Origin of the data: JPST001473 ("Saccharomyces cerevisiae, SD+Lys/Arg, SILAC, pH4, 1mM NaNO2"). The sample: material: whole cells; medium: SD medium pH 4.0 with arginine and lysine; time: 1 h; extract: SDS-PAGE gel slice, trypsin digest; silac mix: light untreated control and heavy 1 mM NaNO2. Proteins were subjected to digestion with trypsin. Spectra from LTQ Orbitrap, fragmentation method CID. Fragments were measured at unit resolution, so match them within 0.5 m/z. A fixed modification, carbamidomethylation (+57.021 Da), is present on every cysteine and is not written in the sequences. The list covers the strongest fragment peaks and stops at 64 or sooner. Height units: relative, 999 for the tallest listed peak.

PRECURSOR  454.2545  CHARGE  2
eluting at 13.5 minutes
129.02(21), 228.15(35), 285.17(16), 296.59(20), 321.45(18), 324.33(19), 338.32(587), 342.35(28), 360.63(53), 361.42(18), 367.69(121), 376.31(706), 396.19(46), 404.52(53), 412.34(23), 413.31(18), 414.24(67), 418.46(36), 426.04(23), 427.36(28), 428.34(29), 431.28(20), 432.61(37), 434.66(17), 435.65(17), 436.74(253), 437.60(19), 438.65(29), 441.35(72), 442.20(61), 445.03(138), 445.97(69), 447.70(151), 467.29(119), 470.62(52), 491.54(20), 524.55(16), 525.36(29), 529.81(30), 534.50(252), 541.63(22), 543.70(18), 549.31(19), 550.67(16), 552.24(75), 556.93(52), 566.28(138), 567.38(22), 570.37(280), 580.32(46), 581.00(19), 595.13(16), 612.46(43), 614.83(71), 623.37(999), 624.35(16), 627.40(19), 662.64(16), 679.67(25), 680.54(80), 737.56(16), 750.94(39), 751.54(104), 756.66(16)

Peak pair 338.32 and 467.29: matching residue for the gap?
The interval measures 128.97 and matches glutamate (E), residue mass 129.04.

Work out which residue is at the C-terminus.
It is arginine (R).

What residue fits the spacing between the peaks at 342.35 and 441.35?
That is a gap of 99.00, so it matches valine (V) (residue mass 99.07).

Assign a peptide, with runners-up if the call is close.
GVKGVEYR (prob. 99%)

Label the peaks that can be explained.
y2: 338.32
b4: 342.35
y6++: 376.31
b5: 441.35
y3: 467.29
y4: 566.28
y4 isotope: 567.38
b6: 570.37
y5: 623.37
y5 isotope: 624.35
y6: 751.54

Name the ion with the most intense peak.
The signal at m/z 623.37 is annotated y5: the last 5 residues (GVEYR), charge 1+.

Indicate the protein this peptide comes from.
Large ribosomal subunit protein eL31A (RPL31A, P0C2H8), residues 63 to 70; it is shared, with other genes numbering 1.

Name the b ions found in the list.
b4, b5 and b6.